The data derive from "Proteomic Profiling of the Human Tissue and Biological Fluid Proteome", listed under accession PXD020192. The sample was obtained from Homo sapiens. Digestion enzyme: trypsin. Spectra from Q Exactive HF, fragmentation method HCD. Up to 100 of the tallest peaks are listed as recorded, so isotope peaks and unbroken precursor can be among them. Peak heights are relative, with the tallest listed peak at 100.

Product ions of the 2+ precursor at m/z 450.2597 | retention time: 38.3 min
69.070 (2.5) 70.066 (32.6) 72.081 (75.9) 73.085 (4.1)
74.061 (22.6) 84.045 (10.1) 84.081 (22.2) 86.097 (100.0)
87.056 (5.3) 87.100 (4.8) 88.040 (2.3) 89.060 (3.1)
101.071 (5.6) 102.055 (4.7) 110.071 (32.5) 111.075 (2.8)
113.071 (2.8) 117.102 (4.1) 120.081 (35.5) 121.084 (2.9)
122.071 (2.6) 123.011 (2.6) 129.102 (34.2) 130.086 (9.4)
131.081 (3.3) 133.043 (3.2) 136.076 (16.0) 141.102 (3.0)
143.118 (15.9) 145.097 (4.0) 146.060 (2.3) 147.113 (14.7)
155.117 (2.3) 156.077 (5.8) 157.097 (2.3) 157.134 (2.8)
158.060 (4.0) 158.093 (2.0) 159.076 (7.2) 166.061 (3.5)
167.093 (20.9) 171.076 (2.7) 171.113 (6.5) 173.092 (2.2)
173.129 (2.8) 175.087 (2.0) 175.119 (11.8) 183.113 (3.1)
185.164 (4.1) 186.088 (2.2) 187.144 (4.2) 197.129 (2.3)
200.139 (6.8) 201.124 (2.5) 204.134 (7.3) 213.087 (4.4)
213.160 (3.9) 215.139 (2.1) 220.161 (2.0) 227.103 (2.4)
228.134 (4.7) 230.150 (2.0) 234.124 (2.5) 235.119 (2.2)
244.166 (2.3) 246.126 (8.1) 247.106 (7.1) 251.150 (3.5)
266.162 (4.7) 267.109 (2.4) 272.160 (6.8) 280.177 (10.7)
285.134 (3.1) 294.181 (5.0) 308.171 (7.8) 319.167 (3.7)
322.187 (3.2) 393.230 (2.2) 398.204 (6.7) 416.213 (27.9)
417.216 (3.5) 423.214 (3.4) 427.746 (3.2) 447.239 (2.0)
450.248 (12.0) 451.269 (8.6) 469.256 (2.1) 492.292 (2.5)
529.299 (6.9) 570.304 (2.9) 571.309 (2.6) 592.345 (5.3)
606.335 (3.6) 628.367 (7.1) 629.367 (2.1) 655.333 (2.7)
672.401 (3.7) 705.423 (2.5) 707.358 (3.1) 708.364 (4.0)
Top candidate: (cam)-HILANFK (prob. 30%); H(cam)ILANFK (prob. 20%)
Fragment assignments, assuming the first: [(84.081, "Imm-K-NH3"), (86.097, "Imm-L/I"), (87.056, "Imm-N"), (87.100, "Imm-L/I M+1"), (110.071, "Imm-H"), (111.075, "Imm-H M+1"), (120.081, "Imm-F"), (121.084, "Imm-F M+1"), (129.102, "y1-H2O"), (130.086, "y1-NH3"), (147.113, "y1"), (167.093, "a1"), (280.177, "a2"), (294.181, "y2"), (308.171, "b2"), (492.292, "b4"), (592.345, "y5"), (606.335, "b5"), (705.423, "y6")]